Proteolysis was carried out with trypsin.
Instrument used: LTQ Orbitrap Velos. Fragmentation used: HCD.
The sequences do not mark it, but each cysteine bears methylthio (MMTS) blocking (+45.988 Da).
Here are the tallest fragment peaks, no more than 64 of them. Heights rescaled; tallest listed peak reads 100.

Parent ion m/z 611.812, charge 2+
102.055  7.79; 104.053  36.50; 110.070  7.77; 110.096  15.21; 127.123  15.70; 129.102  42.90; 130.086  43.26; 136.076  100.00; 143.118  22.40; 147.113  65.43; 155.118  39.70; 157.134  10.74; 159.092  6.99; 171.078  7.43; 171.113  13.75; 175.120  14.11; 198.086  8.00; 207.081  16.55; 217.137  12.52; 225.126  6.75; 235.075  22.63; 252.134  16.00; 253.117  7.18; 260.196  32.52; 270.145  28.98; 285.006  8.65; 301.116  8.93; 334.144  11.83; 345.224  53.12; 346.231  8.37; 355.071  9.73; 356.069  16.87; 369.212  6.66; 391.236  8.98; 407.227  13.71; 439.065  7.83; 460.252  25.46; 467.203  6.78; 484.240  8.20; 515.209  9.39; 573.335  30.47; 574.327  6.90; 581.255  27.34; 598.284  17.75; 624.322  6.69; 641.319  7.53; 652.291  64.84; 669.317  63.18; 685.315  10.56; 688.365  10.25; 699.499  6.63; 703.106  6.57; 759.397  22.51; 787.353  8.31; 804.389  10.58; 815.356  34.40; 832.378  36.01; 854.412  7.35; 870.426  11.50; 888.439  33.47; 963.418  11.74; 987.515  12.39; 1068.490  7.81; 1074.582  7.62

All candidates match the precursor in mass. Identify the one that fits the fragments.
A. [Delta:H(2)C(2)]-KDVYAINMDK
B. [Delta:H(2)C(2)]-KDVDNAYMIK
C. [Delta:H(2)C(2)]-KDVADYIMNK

(B)

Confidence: fairly high
Ions assigned: 104.05 = imm(M); 127.12 = a(1); 129.10 = y(1)-H2O; 130.09 = y(1)-NH3; 136.08 = imm(Y); 147.11 = y(1); 155.12 = b(1); 252.13 = b(2)-H2O; 253.12 = b(2)-NH3; 260.20 = y(2); 270.15 = b(2); 301.12 = int. DNA; 369.21 = b(3); 391.24 = y(3); 484.24 = b(4); 581.26 = b(5)-NH3; 598.28 = b(5); 652.29 = b(6)-NH3; 669.32 = b(6); 804.39 = a(7); 815.36 = b(7)-NH3; 832.38 = b(7); 854.41 = y(7); 963.42 = b(8); 1068.49 = y(9)